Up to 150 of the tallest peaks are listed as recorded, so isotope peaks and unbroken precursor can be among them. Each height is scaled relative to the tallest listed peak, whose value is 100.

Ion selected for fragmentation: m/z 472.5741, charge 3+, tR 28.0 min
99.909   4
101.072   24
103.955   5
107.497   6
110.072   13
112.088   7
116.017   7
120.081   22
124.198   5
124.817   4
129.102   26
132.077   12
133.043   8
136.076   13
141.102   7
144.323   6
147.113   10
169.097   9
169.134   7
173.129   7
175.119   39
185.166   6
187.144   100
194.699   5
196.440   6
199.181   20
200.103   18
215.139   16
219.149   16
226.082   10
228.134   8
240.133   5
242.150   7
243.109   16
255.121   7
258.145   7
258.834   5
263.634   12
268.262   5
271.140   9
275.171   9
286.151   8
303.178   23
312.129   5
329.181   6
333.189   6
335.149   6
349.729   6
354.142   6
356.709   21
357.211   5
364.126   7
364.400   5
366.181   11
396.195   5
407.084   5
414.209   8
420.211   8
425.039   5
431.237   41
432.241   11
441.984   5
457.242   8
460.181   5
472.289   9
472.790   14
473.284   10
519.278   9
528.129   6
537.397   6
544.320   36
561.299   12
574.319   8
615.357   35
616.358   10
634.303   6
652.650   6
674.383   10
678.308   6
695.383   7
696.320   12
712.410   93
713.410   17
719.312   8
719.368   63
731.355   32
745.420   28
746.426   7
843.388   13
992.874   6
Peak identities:
175.119: y1
303.178: y2
431.237: y3
544.320: y4
615.357: y5
712.410: y6
356.709: y6(2+)
215.139: b2
329.181: b3
457.242: b4
286.151: y2-NH3
414.209: y3-NH3
695.383: y6-NH3
187.144: a2
101.072: Imm-Q
112.088: Imm-R-NH3
133.043: Imm-C(cam)
357.211: y6(2+)+i
432.241: y3+i
616.358: y5+i
713.410: y6+i
First choice: TLNQC[+57.0215]SPALQQR, probability 0.99
Precursor error: +1.3 ppm; Share of listed intensity explained: 43%; Bonds covered: 9 of 11; Measured neutral mass: 1414.700 Da

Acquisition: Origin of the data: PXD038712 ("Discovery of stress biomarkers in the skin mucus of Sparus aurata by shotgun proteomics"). Sampled organism(s): Sparus aurata. Sample conditions: material: skin mucus; treatment: hypoxia. The protease here was trypsin. The mass spectrometer was Q Exactive.